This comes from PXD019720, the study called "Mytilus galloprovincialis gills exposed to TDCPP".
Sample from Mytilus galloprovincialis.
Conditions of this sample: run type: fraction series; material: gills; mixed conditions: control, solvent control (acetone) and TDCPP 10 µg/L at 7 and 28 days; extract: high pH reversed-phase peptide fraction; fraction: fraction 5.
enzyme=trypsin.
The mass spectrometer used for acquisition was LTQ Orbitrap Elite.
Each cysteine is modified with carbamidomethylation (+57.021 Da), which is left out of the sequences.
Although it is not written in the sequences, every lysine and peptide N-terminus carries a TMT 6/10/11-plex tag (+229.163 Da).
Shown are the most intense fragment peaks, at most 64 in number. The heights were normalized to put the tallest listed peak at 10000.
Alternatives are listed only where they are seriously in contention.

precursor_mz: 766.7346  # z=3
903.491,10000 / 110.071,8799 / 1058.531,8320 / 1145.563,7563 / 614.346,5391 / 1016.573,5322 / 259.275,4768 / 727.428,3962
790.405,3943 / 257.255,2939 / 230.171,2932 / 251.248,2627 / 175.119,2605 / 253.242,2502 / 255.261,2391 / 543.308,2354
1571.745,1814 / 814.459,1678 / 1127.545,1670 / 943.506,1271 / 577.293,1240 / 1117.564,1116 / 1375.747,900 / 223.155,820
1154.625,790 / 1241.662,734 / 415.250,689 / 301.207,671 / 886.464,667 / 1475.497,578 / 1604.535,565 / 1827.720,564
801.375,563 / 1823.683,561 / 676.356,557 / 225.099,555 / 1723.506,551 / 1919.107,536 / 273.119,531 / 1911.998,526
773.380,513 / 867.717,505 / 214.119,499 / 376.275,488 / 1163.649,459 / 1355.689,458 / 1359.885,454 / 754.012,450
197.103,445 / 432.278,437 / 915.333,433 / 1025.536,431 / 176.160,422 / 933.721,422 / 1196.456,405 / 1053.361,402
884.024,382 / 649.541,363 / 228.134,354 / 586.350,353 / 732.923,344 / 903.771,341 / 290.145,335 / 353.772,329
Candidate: ANQALSEDSHILNVSSLDR - secure
PTMs: only the fixed ones; Calculated mass: 2297.1814 Da; Precursor error: +0.2 ppm; Intensity explained: 70%; Bonds covered: 16 of 18; Protein's organism: Mytilus galloprovincialis; Precursor neutral mass: 2297.182 Da; Stretches of unproven order: S15-L17
Matched peaks:
ion	m/z
imm(H)	110.071
y1	175.119
SH-28 internal	197.103
NV internal	214.119
SH internal	225.099
LN internal	228.134
tag ion	230.171
y2-17	273.119
y2	290.145
b1	301.207
b2	415.250
b3	543.308
y5	577.293
a4	586.350
b4	614.346
y6	676.356
b5	727.428
y7-17	773.380
y7	790.405
b6	814.459
y8-17	886.464
y8	903.491
b7	943.506
y9	1016.573
b8	1058.531
a9	1117.564
b9-18	1127.545
b9	1145.563
y12	1355.689